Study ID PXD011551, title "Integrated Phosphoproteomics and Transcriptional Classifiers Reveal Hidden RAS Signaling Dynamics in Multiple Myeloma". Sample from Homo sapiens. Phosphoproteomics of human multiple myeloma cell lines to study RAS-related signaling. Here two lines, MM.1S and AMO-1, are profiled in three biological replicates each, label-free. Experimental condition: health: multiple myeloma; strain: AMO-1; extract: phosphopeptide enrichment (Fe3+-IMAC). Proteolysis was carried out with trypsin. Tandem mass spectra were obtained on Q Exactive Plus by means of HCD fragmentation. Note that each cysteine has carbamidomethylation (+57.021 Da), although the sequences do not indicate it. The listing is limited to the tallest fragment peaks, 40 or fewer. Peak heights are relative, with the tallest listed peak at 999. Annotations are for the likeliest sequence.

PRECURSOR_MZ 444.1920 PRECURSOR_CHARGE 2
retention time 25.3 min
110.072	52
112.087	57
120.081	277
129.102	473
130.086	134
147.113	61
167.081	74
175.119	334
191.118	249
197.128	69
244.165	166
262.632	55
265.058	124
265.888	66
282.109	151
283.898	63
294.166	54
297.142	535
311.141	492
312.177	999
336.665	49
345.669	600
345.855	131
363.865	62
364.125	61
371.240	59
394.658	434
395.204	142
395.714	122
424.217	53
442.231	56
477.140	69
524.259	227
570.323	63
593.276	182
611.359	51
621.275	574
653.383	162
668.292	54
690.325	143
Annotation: 175.12 = y(1)+, 312.18 = y(2)+, 524.26 = y(4)+, 262.63 = y(4)++, 394.66 = y(6)++, 197.13 = b(2)+, 364.13 = b(3)+, 294.17 = y(2)-H2O+, 593.28 = y(5)-H3PO4+, 297.14 = y(5)-H3PO4++, 690.33 = y(6)-H3PO4+, 345.67 = y(6)-H3PO4++, 395.20 = precursor-H3PO4++, 265.06 = int. PS(+79.97), 477.14 = int. PS(+79.97)PD, 110.07 = immonium H, 112.09 = immonium R-NH3
Ranking: {"VPS(+79.97)PDHR": "almost certain"}
Calculated mass: 886.3698 Da | Matched intensity: 53% | Backbone bonds with an ion: 5 of 6 | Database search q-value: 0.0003 | From protein: Pre-mRNA-splicing factor 38A (PRPF38A, Q8NAV1) | Protein's organism: Homo sapiens | Neutral mass: 886.369 Da